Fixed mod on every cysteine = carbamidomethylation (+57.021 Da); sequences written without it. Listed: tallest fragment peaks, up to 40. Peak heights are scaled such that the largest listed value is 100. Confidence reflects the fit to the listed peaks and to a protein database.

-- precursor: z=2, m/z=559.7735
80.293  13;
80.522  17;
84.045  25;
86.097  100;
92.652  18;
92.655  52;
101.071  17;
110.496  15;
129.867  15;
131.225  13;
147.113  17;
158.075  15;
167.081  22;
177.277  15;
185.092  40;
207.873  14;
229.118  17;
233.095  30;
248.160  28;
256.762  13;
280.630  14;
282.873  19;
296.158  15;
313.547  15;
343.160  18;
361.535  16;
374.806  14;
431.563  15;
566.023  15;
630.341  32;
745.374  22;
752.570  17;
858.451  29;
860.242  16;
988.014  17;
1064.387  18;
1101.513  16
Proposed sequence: EMIDGPLDTK, secure, 99%
Elemental formula: C47H79N11O18S
Error: -0.1 ppm
Share of listed intensity explained: 35%
Backbone bonds with an ion: 5 of 9
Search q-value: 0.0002
Protein's organism: Sparus aurata
Measured neutral mass: 1117.532 Da
Order taken from the database: E1-M2, G5-D8
Matched peaks:
immonium L/I	86.097
y6	630.341
a2	233.095
y8	858.451
y2	248.160
immonium E-H2O	84.045
y7	745.374
y1	147.113

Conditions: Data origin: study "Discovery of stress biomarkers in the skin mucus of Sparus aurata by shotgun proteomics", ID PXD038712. Species of origin: Sparus aurata. Sample conditions: material: skin mucus; treatment: hypoxia. The protease here was trypsin. Mass spectrometer used: Q Exactive.